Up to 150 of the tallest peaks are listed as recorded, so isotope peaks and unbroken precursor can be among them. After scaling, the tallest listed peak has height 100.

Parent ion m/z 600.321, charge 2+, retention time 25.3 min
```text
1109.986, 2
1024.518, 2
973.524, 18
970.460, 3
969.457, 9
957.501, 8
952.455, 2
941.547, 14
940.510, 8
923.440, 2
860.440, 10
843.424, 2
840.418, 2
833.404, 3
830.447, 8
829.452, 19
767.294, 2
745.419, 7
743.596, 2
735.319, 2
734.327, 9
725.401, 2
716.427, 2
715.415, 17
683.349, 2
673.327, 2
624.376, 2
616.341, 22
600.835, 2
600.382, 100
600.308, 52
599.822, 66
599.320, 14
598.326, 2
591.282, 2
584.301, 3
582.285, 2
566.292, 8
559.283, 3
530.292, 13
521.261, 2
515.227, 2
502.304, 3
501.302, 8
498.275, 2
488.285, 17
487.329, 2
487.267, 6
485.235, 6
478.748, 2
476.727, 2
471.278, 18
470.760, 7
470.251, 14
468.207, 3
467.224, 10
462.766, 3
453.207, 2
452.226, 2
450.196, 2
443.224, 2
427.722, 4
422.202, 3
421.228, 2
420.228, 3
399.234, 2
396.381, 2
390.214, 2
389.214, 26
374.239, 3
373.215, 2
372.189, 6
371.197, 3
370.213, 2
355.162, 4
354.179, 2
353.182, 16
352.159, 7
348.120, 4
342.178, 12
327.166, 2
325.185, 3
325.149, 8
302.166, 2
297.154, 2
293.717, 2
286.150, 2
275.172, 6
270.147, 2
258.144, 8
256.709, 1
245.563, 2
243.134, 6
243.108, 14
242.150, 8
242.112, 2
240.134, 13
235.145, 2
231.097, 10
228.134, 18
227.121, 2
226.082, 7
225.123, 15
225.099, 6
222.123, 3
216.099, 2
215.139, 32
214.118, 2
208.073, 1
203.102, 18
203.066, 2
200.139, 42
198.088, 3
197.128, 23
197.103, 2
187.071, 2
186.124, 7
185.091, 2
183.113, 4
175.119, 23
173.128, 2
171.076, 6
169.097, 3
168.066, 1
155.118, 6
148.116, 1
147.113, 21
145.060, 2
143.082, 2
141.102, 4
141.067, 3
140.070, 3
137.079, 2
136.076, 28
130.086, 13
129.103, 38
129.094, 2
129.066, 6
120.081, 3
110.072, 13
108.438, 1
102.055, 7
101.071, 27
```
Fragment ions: 147.113 y1; 275.172 y2; 389.214 y3; 488.285 y4; 616.341 y5; 715.415 y6; 829.452 y7; 957.501 y8; 243.134 b2; 371.197 b3; 485.235 b4; 584.301 b5; 129.103 y1-H2O; 130.086 y1-NH3; 258.144 y2-NH3; 372.189 y3-NH3; 225.123 b2-H2O; 353.182 b3-H2O; 467.224 b4-H2O; 468.207 b4-NH3; 566.292 b5-H2O; 102.055 a1; 215.139 a2; 342.178 internal QNV; 101.071 immonium Q; 148.116 y1 iso1; 390.214 y3 iso1
Call: ELQNVQVNQK
Confidence: confident
Chemical formula: C50H86N16O18
Calculated monoisotopic mass: 1198.6306 Da
Bonds covered: 8 of 9
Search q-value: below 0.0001
Protein match: Inositol-trisphosphate 3-kinase B (ITPKB, P27987)
Order not shown by the fragments: E1-L2

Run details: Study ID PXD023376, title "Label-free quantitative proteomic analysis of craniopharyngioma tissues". The sample material stems from Homo sapiens. The sample: material: tumor tissue; clinical group: adamantinomatous craniopharyngioma. Protease: trypsin. Setup: Q Exactive Plus, HCD.